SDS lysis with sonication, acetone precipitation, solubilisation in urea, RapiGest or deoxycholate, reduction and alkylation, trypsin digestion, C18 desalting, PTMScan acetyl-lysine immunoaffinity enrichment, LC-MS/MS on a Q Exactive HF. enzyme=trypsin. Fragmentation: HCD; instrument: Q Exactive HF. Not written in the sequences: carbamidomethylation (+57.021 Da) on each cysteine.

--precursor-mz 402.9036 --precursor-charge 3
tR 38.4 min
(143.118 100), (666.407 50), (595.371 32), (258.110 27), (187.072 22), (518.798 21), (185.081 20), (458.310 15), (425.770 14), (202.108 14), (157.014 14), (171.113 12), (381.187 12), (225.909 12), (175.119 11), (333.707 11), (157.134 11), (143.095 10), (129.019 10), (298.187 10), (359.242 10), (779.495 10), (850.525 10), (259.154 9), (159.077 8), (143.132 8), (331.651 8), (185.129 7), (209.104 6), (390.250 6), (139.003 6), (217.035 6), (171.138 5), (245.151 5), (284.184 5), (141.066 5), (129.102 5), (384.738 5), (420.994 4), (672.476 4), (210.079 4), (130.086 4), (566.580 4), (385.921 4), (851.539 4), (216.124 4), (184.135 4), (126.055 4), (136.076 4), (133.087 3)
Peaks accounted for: 175.119 (y1), 359.242 (y3), 458.310 (y4), 595.371 (y5), 298.187 (y5^2), 666.407 (y6), 333.707 (y6^2), 779.495 (y7), 390.250 (y7^2), 850.525 (y8), 425.770 (y8^2), 518.798 (y10^2), 171.113 (b2), 143.118 (a2), 157.134 (int. AI-28), 159.077 (int. GE-28), 185.129 (int. AI), 187.072 (int. GE), 209.104 (int. AH), 258.110 (int. GEA)
Candidates:
1. GIGEAIAHVLAR [confident, 99%]
PTMs: none; Precursor error: +0.8 ppm; Backbone bonds with an ion: 8 of 11; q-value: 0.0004; Neutral mass: 1205.689 Da; Order taken from the database: G1-I2, G3-E4, L10-A11